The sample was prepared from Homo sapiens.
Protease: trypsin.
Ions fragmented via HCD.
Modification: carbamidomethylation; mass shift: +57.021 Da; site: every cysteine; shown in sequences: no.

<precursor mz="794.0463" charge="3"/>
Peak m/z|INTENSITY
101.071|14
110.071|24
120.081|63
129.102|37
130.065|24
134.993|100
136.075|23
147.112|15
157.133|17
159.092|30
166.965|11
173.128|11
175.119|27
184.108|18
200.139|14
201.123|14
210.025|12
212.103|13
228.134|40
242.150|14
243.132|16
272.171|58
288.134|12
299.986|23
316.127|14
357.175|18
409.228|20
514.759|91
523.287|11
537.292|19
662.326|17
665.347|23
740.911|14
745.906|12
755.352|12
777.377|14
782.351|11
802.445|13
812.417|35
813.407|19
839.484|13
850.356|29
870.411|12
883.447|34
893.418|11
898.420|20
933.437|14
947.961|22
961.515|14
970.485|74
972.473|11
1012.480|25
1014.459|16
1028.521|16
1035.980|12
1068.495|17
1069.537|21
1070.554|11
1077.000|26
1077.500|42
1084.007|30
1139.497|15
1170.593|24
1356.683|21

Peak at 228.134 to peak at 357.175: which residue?
It works out to 129.041, which fits glutamate (E) (residue mass 129.043).

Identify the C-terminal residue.
Residue: arginine (R).

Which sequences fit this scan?
(carb)-AIEEGVNHMWTVSAFQQHPR
Probability correct: 99%

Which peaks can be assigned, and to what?
y8 970.49; imm(F) 120.08; y2 272.17; y18++ iso1 1077.50; b2 228.13; y6 812.42; y7 883.45; imm(W) 159.09; y1 175.12; y18++ 1077.00; y17++ 1012.48; y10 1170.59; imm(H) 110.07; y5 665.35; y16++ 947.96; y11 1356.68; y9 1069.54; y3 409.23; y4 537.29; b3 357.18; y18-NH3++ 1068.50; internal IE 243.13; internal TV 201.12; imm(Q) 101.07; a2 200.14; internal WT 288.13; internal TV-CO 173.13; b8 893.42